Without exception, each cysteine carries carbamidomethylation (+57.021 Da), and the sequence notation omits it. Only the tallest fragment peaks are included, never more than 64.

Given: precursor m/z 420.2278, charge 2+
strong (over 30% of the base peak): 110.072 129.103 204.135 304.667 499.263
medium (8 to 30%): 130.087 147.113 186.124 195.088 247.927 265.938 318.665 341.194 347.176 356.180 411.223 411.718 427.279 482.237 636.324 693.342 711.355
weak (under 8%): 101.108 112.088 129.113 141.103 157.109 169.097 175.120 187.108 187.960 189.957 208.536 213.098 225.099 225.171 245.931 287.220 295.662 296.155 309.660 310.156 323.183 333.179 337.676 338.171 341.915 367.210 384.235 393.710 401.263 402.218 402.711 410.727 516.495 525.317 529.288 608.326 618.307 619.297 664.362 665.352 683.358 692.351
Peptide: RLNDHGK
Confidence: 98%
Molecular formula: C34H58N14O11; Intensity explained: 71%; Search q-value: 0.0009; Neutral mass: 838.441 Da; Order not fixed by the main ion series: R1-N3
Peaks accounted for: 499.263 b4, 129.103 y1-H2O, 110.072 immonium H, 204.135 y2, 318.665 b5²⁺, 341.194 y3, 636.324 b5, 411.223 precursor-H2O²⁺, 130.087 y1-NH3, 147.113 y1, 411.718 precursor-NH3²⁺, 482.237 b4-NH3, 186.124 y2-H2O, 347.176 b6²⁺, 693.342 b6, 195.088 int(HG), 384.235 b3, 309.660 b5-H2O²⁺, 619.297 b5-NH3, 187.108 y2-NH3, 608.326 a5, 665.352 a6, 323.183 y3-H2O, 338.171 b6-H2O²⁺, 618.307 b5-H2O, 129.113 a1, 101.108 immonium K, 112.088 immonium R-NH3, 367.210 b3-NH3

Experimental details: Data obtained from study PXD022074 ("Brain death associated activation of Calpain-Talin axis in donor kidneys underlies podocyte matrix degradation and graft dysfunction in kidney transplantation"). Species of origin: Homo sapiens. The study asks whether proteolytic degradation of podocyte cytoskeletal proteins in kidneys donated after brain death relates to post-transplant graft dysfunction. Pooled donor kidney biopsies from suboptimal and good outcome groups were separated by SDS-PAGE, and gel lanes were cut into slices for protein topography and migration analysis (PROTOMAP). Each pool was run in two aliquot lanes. The sample: run type: fraction series; material: kidney cortex biopsy, pooled; fraction: gel slice 10. The peptides come from proteins digested with trypsin. Measured on Q Exactive HF.